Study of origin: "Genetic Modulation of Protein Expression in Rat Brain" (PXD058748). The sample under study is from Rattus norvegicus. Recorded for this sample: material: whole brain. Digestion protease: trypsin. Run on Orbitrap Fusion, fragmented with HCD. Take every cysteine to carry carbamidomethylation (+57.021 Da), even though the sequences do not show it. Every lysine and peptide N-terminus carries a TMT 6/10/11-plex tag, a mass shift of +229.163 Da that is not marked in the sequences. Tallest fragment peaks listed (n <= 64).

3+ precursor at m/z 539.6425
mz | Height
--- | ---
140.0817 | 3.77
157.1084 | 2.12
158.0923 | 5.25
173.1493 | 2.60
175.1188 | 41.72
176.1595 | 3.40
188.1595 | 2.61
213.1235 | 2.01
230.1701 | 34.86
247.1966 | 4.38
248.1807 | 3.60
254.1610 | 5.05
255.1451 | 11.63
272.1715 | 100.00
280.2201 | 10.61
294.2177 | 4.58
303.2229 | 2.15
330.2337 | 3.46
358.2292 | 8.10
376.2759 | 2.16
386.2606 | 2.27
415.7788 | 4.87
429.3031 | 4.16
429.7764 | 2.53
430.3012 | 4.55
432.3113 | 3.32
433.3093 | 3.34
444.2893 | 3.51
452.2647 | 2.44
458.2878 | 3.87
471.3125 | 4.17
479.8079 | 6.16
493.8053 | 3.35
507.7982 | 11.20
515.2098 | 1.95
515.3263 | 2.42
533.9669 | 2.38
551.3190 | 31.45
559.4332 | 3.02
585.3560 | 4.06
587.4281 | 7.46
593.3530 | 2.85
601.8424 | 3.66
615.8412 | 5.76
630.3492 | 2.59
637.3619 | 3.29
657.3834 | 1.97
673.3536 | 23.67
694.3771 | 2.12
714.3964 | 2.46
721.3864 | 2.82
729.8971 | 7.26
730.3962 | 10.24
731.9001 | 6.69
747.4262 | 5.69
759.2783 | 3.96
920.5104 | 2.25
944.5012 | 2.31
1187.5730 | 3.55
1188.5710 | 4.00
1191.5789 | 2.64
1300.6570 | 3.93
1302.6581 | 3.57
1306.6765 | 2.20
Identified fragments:
  175.1188 y1
  230.1701 tag ion
  358.2292 b1
  158.0923 y1-17
  471.3125 b2
  585.3560 b3
  330.2337 a1
  593.3530 b6^2+
  630.3492 y8^2+
  714.3964 b4
  452.2647 y5^2+
  533.9669 p-17^3+
  157.1084 y1-18
  657.3834 b7^2+
Leading candidate: QLNENKQER 99%
Mods: only the fixed ones; Monoisotopic mass: 1615.9048 Da; Explained intensity: 25%; Bond coverage: 7 of 8; Measured neutral mass: 1615.906 Da; Stretches of unproven order: N5-K6